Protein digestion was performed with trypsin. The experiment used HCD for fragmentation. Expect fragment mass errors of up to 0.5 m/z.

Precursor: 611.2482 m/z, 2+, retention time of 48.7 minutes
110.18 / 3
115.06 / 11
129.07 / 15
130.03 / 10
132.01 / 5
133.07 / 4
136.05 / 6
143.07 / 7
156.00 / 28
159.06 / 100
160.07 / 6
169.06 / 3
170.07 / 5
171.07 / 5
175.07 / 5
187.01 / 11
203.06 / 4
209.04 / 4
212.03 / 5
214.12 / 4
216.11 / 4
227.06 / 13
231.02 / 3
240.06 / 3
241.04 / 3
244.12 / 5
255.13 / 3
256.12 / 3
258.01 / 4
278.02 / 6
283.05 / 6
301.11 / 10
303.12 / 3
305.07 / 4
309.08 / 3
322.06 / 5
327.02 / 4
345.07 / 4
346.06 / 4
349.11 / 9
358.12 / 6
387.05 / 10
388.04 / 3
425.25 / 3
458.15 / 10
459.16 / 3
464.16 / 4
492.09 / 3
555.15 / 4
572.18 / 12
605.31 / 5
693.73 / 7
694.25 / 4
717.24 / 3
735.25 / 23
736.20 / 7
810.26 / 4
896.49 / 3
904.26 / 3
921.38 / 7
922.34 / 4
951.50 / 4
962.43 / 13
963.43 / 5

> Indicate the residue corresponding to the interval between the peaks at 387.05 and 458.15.
Gap 71.10: alanine (A), residue mass 71.04.

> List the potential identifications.
GGWWYNAC[+57.0215]AH
Match probability: 99%

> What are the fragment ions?
156.00,y_1
227.06,y_2
387.05,y_3
458.15,y_4
572.18,y_5
735.25,y_6
921.38,y_7
115.06,b_2
301.11,b_3
209.04,y_2-H2O
555.15,y_5-NH3
717.24,y_6-H2O
904.26,y_7-NH3
283.05,b_3-H2O
110.18,H immonium
136.05,Y immonium
159.06,W immonium
388.04,y_3 M+1
736.20,y_6 M+1
922.34,y_7 M+1

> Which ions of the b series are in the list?
b2 and b3.

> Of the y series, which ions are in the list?
y1, y2, y3, y4, y5, y6 and y7.

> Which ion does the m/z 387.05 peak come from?
m/z 387.05 is identified as y_3, representing the last 3 residues (CAH), charge 1+.